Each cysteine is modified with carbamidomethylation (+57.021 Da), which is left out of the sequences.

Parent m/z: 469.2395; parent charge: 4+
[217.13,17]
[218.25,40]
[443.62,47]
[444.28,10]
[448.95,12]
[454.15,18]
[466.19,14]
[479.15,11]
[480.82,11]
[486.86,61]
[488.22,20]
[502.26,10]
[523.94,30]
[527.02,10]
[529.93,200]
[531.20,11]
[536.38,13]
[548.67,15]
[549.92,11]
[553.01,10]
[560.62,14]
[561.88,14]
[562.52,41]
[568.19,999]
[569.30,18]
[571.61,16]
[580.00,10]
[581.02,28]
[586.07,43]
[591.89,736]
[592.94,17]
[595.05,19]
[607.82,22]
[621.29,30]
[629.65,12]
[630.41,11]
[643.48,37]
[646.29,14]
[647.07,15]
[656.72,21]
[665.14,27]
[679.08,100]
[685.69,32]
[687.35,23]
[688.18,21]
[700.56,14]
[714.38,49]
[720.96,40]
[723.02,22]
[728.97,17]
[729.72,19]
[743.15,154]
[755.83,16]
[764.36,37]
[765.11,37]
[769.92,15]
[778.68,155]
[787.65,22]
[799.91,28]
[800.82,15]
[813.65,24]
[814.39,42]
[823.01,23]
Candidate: TADEEARERQTVAAQAK
Match confidence: probable
Other candidates: none found
Calculated mass: 1872.9290 Da
Cleavages seen: 6 of 16
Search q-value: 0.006
Precursor neutral mass: 1872.929 Da
Order not shown by the fragments: D3-E5, A6-V12, A16-K17
Assigned peaks: y2 +AK = 218.25 | y5 +AAQ = 488.22 | y12++ = 665.14 | y15+++ +DEE = 568.19 | y16+++ +A = 591.89 | b14++ = 765.11 | b9++ or y14+++ = 529.93

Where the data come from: The sample was taken from Caenorhabditis elegans. Conditions of this sample: strain: N2; genotype: wild type; material: whole worms; time: young adult; extract: amyloid enrichment (water-recovered, NaCl-precipitated insoluble fraction). Proteins were cut into peptides with trypsin. Spectra were acquired by HCD fragmentation; the instrument was Orbitrap Fusion Lumos. Fragment m/z values are accurate only to about 0.5.